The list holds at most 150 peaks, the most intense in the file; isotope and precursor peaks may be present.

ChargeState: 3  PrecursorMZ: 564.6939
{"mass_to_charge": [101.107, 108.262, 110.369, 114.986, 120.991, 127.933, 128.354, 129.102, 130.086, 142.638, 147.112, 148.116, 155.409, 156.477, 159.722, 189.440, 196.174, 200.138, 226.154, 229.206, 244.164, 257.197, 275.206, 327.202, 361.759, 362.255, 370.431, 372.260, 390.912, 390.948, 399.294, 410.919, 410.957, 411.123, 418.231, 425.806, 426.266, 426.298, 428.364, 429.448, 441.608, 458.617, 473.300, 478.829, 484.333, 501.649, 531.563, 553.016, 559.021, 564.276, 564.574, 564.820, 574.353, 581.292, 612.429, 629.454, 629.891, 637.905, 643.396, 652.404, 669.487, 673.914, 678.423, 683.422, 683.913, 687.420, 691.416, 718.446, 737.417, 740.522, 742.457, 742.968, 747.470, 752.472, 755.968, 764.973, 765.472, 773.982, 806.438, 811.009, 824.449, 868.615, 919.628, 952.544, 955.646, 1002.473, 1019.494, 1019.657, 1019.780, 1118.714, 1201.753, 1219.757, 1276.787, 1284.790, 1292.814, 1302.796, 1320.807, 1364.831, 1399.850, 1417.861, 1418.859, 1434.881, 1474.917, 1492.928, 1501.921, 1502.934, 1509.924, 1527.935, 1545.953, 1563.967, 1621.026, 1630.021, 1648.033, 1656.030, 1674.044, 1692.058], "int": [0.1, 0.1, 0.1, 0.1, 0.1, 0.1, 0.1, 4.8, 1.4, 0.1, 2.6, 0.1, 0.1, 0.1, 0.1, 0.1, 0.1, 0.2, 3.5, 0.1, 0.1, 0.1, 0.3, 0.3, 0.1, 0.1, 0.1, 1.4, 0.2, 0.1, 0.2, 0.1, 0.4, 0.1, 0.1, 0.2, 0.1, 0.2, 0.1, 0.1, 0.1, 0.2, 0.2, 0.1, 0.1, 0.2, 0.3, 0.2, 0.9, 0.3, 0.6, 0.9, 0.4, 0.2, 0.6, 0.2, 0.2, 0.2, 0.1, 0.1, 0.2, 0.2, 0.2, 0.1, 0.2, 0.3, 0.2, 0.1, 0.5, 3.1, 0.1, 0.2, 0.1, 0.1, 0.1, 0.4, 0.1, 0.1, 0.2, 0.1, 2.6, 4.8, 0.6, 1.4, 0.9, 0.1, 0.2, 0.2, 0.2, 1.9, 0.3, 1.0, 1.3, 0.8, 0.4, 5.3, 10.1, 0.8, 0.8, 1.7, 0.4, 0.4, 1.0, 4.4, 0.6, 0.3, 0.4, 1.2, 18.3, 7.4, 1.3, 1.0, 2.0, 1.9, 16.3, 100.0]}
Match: AKKRKKKSYTTPKK [secure, 99%]
Modifications: none
Intensity explained: 80%
Backbone bonds with an ion: 13 of 13
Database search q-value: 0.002
From protein: Ubiquitin-ribosomal protein eS31 fusion protein (RPS27A, P62979)
Precursor neutral mass: 1691.060 Da
Order not shown by the fragments: none
Assignments: 101.107 is immonium K | 129.102 is y1-H2O | 130.086 is y1-NH3 | 147.112 is y1 | 148.116 is y1 M+1 | 200.138 is b2 | 257.197 is y2-H2O | 275.206 is y2 | 327.202 is internal TPK | 361.759 is b6-H2O²⁺ | 362.255 is b6-NH3²⁺ | 372.260 is y3 | 425.806 is b7-H2O²⁺ | 426.298 is b7-NH3²⁺ | 484.333 is b4 | 559.021 is prec-NH3³⁺ | 574.353 is y5 | 612.429 is b5 | 673.914 is y11-H2O²⁺ | 737.417 is y6 | 740.522 is b6 | 764.973 is b13-NH3²⁺ | 765.472 is b13-NH3²⁺ M+1 | 806.438 is y7-H2O | 811.009 is y13²⁺ | 824.449 is y7 | 868.615 is b7 | 952.544 is y8 | 955.646 is b8 | 1118.714 is b9 | 1201.753 is b10-H2O | 1219.757 is b10 | 1292.814 is a11 | 1302.796 is b11-H2O | 1320.807 is b11 | 1364.831 is y11 | 1399.850 is b12-H2O | 1417.861 is b12 | 1418.859 is b12 M+1 | 1474.917 is y12-H2O | 1492.928 is y12 | 1527.935 is b13-H2O | 1545.953 is b13 | 1621.026 is y13 | 1692.058 is prec

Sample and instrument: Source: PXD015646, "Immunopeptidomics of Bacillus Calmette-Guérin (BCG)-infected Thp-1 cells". Sample details: organism: Homo sapiens infected with Mycobacterium bovis BCG; strain: THP-1; material: macrophage-like cells (PMA-differentiated); treatment: infection with BCG-GFP; extract: HLA class I-bound peptides (W6/32 immunoprecipitation); fraction: pooled even HPLC fractions. Undigested sample; no protease applied. Instrument for these spectra: Orbitrap Fusion Lumos.